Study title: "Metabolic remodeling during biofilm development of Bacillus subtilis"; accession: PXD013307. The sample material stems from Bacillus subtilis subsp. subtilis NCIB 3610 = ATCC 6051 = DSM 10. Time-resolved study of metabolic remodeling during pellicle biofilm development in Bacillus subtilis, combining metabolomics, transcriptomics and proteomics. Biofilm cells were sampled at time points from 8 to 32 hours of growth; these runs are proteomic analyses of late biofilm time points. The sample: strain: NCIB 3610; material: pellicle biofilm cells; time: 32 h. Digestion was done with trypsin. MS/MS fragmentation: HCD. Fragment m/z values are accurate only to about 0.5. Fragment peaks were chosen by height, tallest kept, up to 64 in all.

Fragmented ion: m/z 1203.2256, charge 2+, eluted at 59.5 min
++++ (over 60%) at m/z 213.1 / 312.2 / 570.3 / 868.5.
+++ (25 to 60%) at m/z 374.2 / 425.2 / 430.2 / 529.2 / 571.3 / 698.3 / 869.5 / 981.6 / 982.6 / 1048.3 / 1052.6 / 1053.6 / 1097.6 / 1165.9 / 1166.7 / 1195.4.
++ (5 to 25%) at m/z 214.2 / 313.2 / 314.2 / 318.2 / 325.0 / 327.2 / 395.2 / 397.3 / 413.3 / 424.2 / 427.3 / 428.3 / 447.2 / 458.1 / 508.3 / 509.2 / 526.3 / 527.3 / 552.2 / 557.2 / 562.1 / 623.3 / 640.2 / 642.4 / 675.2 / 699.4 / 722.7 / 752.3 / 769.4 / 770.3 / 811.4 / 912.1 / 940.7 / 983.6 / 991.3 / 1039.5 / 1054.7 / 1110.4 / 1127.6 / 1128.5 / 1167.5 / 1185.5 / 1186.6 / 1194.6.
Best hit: IVVLTNEGTEALLALGIKPVGAVK (confident)
Chemical formula: C110H193N27O32
Calculated mass: 2404.4305 Da
Precursor mass error: +2.6 ppm
Explained intensity: 61%
Bonds covered: 14 of 23
Protein: Probable siderophore-binding lipoprotein YfiY (yfiY, O31567)
Organism: Bacillus subtilis
Precursor neutral mass: 2404.437 Da
Labelled peaks:
y4	374.2
y6 +PV	570.3
y7 +K	698.3
y8 +I	811.4
y9 +G	868.5
y10 +L	981.6
y11 +A	1052.6
y12 +L	1165.9
y19^2	940.7
y22^2 +VLT	1097.6
b2 +IV	213.1
b3 +V	312.2
b4 +L	425.2
b5 +T	526.3
b7 +NE	769.4
b11	1127.6
b5-H2O	508.3
b6-NH3	623.3
b10-NH3	1039.5
a4	397.3
y6+i	571.3
y7+i	699.4
b7+i	770.3
y9+i	869.5
y11+i	1053.6
b11+i	1128.5
y12+i	1166.7